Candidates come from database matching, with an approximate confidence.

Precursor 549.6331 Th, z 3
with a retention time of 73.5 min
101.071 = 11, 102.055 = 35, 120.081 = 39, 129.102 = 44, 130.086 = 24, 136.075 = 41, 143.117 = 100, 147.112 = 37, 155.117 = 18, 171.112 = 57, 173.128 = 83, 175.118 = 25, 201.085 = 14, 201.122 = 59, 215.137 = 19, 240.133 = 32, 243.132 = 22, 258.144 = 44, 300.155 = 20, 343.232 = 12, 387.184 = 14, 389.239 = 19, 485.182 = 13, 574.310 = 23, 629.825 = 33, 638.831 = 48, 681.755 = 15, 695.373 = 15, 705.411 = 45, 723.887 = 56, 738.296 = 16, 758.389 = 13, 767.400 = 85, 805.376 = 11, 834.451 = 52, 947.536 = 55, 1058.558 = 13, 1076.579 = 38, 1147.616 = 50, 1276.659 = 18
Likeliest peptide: LSGLEAELESTKLEK (almost certain, 99%)
Chemical formula: C71H123N17O27
Theoretical neutral mass: 1645.8774 Da
Mass error: +0.0 ppm
Intensity explained: 86%
Measured neutral mass: 1645.877 Da
Residues whose order the peaks leave open: S10-K12, L13-E14
Peak assignments: imm. E = 102.055; y1-H2O+ = 129.102; y1-NH3+ = 130.086; GL-CO internal = 143.117; y1+ = 147.112; GL internal = 171.112; a2+ = 173.128; EA internal = 201.085; b2+ = 201.122; LE-CO internal = 215.137; b3-H2O+ = 240.133; LE internal = 243.132; b3+ = 258.144; GLE internal = 300.155; TKL internal = 343.232; SGLE internal = 387.184; y3+ = 389.239; y10++ = 574.310; b12++ = 629.825; y11++ = 638.831; y12++ = 695.373; y6+ = 705.411; y13++ = 723.887; y14-H2O++ = 758.389; y14++ = 767.400; y7+ = 834.451; y8+ = 947.536; y9-H2O+ = 1058.558; y9+ = 1076.579; y10+ = 1147.616; y11+ = 1276.659

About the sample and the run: The sample analysed here came from Marchantia polymorpha. Experimental condition: run type: fraction series; material: thallus with rhizoids; pooled conditions: Tak-1, Tak-2, Mpfer-1, Mpmri-1; extract: strong cation exchange fractionation; fraction: SCX fraction 8. Protein digestion was performed with trypsin. Measured on Q Exactive Plus (HCD).